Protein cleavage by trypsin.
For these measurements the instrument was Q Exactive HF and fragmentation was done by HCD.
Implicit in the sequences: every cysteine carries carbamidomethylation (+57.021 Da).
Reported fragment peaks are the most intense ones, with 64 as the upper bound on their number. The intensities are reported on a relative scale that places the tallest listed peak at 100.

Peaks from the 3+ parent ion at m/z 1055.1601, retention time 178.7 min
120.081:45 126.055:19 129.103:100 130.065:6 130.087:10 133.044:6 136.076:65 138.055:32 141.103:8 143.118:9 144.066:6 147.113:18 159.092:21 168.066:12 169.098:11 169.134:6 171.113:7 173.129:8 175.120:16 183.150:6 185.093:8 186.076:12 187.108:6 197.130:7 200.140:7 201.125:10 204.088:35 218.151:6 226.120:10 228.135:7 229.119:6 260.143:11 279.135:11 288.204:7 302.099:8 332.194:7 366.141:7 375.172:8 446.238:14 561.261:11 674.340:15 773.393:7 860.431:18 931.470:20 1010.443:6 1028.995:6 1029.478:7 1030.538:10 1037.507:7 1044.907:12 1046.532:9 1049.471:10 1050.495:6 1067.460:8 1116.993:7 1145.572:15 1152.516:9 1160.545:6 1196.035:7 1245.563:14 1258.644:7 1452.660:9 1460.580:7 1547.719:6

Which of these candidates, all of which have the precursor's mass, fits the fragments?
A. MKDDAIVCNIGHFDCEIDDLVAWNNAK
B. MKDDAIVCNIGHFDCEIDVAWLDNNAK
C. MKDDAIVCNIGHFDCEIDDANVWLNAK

Option B. Count of matched b and y ions: 16 for A, 22 for B and 15 for C.

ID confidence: very high
Peak identities:
120.081	Imm-F
129.103	y1-H2O
130.087	y1-NH3
133.044	Imm-C(cam)
143.118	internal IG-CO
147.113	y1
159.092	Imm-W
171.113	internal IG
200.140	y2-H2O
201.125	y2-NH3
218.151	y2
228.135	internal NI
229.119	internal ID
260.143	b2
302.099	internal DDA
332.194	y3
375.172	b3
446.238	y4
561.261	y5
674.340	y6
773.393	b7
860.431	y7
931.470	y8
1030.538	y9
1049.471	prec-NH3^3
1050.495	y18-NH3^2
1067.460	b18^2
1116.993	b19^2
1145.572	y10
1152.516	b20^2
1160.545	b10
1196.035	y20^2
1245.563	b21^2
1258.644	y11
1452.660	y25^2
1547.719	y13